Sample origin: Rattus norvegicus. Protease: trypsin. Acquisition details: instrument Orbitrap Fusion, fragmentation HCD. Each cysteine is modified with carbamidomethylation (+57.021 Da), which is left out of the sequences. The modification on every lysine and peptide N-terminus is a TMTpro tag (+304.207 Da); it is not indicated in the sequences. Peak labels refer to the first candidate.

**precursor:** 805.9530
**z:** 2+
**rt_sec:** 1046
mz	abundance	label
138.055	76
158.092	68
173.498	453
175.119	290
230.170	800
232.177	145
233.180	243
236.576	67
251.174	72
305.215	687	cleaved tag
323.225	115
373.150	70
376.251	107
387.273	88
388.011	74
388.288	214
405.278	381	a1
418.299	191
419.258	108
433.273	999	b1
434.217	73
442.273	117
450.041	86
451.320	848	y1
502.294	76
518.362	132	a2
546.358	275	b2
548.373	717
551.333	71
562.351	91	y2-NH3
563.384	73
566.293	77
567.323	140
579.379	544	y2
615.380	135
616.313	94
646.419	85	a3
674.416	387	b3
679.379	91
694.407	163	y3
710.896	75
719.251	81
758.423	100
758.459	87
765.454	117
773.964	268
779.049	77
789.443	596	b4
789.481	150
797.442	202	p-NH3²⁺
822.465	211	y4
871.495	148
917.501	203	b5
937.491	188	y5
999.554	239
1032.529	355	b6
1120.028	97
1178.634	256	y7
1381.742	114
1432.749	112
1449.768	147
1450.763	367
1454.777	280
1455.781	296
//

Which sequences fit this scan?
  QLQDQDQK: 99%

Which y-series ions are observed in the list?
y1, y2, y3, y4, y5 and y7.

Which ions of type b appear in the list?
b1, b2, b3, b4, b5 and b6.